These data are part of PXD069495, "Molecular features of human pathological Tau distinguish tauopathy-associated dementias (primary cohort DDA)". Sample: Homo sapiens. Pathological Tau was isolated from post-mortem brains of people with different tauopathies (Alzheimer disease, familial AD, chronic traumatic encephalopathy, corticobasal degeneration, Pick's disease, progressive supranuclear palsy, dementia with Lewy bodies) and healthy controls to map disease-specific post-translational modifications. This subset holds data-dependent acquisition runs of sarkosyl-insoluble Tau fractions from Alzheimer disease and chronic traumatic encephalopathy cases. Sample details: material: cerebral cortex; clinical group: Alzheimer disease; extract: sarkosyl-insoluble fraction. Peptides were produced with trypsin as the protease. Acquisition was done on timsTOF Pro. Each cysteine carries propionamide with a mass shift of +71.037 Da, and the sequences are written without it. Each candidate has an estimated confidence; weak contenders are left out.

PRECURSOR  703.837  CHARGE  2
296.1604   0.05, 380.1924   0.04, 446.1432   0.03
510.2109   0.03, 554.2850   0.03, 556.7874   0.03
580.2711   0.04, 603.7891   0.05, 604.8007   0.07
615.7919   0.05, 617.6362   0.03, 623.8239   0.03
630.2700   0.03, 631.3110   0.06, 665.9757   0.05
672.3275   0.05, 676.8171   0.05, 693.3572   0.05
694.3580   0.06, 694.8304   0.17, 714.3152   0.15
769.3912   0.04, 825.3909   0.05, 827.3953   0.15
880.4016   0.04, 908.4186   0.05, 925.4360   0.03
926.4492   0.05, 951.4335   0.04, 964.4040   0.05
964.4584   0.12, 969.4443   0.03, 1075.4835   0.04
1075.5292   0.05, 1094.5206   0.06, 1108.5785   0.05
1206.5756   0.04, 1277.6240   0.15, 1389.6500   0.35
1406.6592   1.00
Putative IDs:
1. EALEHLCTYEK (prob. 99%)
Chemical formula: C61H95N15O21S | Calculated mass: 1405.6548 Da | Intensity explained: 58% | Bonds covered: 5 of 10 | From protein: N-alpha-acetyltransferase 15, NatA auxiliary subunit (NAA15, Q9BXJ9) | Protein's organism: Homo sapiens | Precursor neutral mass: 1405.659 Da | Order not shown by the fragments: L3-E4, C7-K11
Interpreted peaks:
y5	714.3152
y6	827.3953
y7	964.4584
y9	1206.5756
y9 2+	603.7891
y10	1277.6240
b5	580.2711
b6	693.3572
y8-H2O	1075.4835
b3-H2O	296.1604
parent-H2O 2+	694.8304
parent	1406.6592
int. LEH	380.1924